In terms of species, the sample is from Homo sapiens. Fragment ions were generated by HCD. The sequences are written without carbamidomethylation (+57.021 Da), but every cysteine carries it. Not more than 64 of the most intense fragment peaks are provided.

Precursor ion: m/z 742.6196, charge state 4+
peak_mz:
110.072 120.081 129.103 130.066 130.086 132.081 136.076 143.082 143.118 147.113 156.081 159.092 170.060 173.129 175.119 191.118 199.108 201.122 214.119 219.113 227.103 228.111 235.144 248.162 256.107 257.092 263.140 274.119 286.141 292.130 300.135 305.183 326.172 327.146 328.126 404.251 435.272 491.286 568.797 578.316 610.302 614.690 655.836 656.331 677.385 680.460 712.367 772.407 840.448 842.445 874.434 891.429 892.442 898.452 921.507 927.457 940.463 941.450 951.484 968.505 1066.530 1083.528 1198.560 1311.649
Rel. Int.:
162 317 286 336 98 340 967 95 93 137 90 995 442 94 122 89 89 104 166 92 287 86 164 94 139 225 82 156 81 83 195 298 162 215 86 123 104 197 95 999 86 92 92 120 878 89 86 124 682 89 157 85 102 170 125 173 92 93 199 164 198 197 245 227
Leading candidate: LCVKVSDFGMTRYVLDDQYVSSVGTK (very strong, 99%)
Modified residues: only the fixed ones
Backbone bonds with an ion: 13 of 25
From protein: Cytoplasmic tyrosine-protein kinase BMX (BMX, P51813)
Precursor neutral mass: 2966.449 Da
Order taken from the database: L1-C2, V3-V14
Matched peaks:
578.316,y_6
136.076,immonium Y
677.385,y_7
840.448,y_8
120.081,immonium F
305.183,y_3
129.103,y_1-H2O
1198.560,y_11
1311.649,y_12
951.484,y_9-NH3
491.286,y_5
1083.528,y_10
235.144,internal YV-CO
968.505,y_9
274.119,b_2
147.113,y_1
404.251,y_4
656.331,y_12++
130.086,y_1-NH3
248.162,y_2
292.130,internal QY
263.140,internal YV